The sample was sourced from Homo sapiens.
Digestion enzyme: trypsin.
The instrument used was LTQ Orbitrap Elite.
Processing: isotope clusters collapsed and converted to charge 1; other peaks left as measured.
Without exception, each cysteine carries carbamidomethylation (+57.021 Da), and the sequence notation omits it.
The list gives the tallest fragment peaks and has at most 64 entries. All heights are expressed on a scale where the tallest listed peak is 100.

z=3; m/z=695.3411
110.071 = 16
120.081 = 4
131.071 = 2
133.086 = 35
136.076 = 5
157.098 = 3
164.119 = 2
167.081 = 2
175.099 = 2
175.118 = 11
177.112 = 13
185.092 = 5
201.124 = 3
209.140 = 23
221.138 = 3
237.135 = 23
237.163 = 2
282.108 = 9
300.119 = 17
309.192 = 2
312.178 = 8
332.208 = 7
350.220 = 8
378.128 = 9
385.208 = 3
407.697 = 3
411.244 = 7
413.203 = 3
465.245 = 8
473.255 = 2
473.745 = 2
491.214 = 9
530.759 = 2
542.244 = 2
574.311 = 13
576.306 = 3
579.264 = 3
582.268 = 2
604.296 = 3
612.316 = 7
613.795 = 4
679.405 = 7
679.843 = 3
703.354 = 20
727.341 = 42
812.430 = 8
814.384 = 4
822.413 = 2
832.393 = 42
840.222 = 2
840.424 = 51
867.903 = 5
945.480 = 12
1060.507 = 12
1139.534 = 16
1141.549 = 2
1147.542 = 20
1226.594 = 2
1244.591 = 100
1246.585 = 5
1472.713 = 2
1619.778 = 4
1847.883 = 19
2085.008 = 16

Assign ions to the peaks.
  175.118 y1
  312.178 y2
  411.244 y3
  574.311 y4
  703.354 y5
  832.393 y6
  945.480 y7
  1060.507 y8
  530.759 y8^2+
  1147.542 y9
  1244.591 y10
  1472.713 y12
  1619.778 y13
  867.903 y14^2+
  1847.883 y15
  237.135 b2
  350.220 b3
  465.245 b4
  612.316 b5
  727.341 b6
  840.424 b7
  1139.534 b10
  814.384 y6-18
  407.697 y6-18^2+
  1226.594 y10-18
  613.795 y10-18^2+
  332.208 b3-18
  822.413 b7-18
  209.140 a2
  812.430 a7
  157.098 internal-PS-28
  167.081 internal-PS-18
  185.092 internal-PS
  282.108 internal-PSD-18
  300.119 internal-PSD
  378.128 internal-N(deam)FD
  413.203 internal-DLPS
  491.214 internal-IN(deam)FD
  542.244 internal-PSDIE
  110.071 immonium H
  120.081 immonium F
  136.076 immonium Y

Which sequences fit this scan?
{"HVIN(deam)FDLPSDIEEYVHR": "99%"}

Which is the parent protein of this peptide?
ATP-dependent RNA helicase DDX3X (DDX3X, O00571), residues 512 to 528; it is shared, with other genes numbering 1.

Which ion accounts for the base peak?
m/z 1244.591 is assigned as y10, that is, the last 10 residues (PSDIEEYVHR), charge 1+.

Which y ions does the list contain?
y1, y2, y3, y4, y5, y6, y7, y8, y9, y10, y12, y13, y14 and y15.

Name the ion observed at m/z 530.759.
That peak, m/z 530.759, is y8^2+: the last 8 residues (DIEEYVHR), charge 2+.